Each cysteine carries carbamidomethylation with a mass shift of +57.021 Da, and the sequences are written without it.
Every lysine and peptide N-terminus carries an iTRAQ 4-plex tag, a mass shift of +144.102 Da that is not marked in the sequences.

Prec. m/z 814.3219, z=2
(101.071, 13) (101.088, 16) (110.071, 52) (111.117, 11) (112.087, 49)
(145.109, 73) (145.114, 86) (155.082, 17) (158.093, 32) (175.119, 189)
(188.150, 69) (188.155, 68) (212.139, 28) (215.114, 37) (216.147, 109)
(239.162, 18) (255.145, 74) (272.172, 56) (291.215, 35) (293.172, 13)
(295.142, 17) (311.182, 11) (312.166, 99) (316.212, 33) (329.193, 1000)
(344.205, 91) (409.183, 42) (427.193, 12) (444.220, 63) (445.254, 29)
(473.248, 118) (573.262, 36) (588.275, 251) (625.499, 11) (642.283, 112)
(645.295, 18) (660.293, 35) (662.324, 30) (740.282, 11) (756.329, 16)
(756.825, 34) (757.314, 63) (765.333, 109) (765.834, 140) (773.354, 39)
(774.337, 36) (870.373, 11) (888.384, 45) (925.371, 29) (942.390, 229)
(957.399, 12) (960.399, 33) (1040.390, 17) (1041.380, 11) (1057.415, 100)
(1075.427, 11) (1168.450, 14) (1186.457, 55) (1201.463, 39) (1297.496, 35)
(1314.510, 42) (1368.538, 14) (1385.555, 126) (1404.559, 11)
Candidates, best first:
  AQEDGQDS[+79.9663]EDGPR | firm, 99%
Elemental formula: C57[13C]3H95N19[15N]O31P
Calculated mass: 1626.6281 Da
Precursor mass error: +0.7 ppm
Explained intensity: 80%
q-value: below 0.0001
Organism: Mus musculus
Precursor neutral mass: 1626.629 Da
Stretches of unproven order: none
Interpreted peaks: Imm-Q at 101.071, Imm-R-NH3 at 112.087, cleaved tag at 145.109, int GP at 155.082, y1-NH3 at 158.093, y1 at 175.119, a1 at 188.150, b1 at 216.147, y2-NH3 at 255.145, y2 at 272.172, y3-H2O at 311.182, y3-NH3 at 312.166, a2 at 316.212, y3 at 329.193, b2 at 344.205, y4-NH3 at 427.193, y4 at 444.220, a3 at 445.254, b3 at 473.248, y5 at 573.262, b4 at 588.275, y6-H3PO4 at 642.283, b5 at 645.295, b6-NH3 at 756.329, y7-H3PO4 at 757.314, precursor-H3PO4 2+ at 765.333, precursor-H3PO4 2+ isotope at 765.834, b6 at 773.354, b7-H2O at 870.373, b7 at 888.384, y9-H3PO4 at 942.390, b8-H3PO4 at 957.399, y10-H3PO4 at 1057.415, y11-H3PO4 at 1186.457, b10-H3PO4 at 1201.463, y12-H3PO4 at 1314.510

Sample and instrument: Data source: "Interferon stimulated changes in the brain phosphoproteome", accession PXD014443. Sample origin: Mus musculus. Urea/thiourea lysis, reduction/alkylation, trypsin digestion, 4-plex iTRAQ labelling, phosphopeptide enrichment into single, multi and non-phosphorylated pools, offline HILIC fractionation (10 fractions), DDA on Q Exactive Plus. The sample: material: primary astrocytes; extract: singly phosphorylated peptides; fraction: 2. Enzyme used for proteolysis: trypsin.